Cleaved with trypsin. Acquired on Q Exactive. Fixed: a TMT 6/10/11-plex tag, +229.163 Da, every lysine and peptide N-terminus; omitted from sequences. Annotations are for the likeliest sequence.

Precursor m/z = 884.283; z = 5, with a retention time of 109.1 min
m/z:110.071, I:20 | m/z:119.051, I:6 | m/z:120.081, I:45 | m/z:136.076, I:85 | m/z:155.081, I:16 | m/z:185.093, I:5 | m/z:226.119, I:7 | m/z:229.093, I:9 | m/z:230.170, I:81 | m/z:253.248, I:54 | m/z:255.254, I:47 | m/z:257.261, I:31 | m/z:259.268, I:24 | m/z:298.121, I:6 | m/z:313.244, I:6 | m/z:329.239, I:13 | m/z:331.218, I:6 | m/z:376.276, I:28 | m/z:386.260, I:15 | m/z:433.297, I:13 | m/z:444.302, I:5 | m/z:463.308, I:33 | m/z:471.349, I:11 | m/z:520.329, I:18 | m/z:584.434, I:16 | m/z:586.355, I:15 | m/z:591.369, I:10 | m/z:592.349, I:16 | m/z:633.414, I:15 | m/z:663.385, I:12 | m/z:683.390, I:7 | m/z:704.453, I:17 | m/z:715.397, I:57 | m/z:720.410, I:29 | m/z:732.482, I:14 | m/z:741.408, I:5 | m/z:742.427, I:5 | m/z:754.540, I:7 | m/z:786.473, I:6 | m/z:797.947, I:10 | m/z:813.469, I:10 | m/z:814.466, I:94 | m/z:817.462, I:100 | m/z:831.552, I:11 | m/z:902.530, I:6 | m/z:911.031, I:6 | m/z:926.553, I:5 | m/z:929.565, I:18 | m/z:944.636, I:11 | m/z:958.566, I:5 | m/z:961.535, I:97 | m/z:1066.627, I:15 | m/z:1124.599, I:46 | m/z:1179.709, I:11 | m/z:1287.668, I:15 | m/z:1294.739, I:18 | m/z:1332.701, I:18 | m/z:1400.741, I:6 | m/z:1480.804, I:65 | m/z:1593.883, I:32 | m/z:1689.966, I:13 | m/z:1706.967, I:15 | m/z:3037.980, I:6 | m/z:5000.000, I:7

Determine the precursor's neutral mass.
Mass (neutral) 4416.379 Da, computed as (m/z − 1.00728) × 5.

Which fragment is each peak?
817.462 (y(6)) | 961.535 (b(6)) | 814.466 (b(5)) | 136.076 (imm(Y)) | 230.170 (tag ion) | 715.397 (b(4)) | 1124.599 (b(7)) | 120.081 (imm(F)) | 463.308 (y(2)) | 720.410 (y(5)) | 376.276 (y(1)) | 1332.701 (y(11)) | 155.081 (int(PG)) | 592.349 (y(3)) | 584.434 (int(LLK)) | 1287.668 (b(8)) | 586.355 (b(3)) | 1689.966 (y(12)) | 329.239 (b(1)) | 663.385 (y(4)) | 471.349 (int(LK)) | 229.093 (int(NN)) | 226.119 (int(PGA)) | 786.473 (a(5)) | 1400.741 (b(9)) | 958.566 (y(14)++) | 185.093 (int(PS))

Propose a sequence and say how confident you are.
VWAEVFYYLAENNVQFEGILLKPSMVTPGAESK, very strong, 99%

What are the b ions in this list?
b1, b3, b4, b5, b6, b7, b8 and b9.

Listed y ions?
y1, y2, y3, y4, y5, y6, y11, y12 and y14.

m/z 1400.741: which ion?
The ion b(9) gives the peak at m/z 1400.741; it corresponds to the first 9 residues (VWAEVFYYL), charge 1+.

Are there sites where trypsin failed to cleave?
No.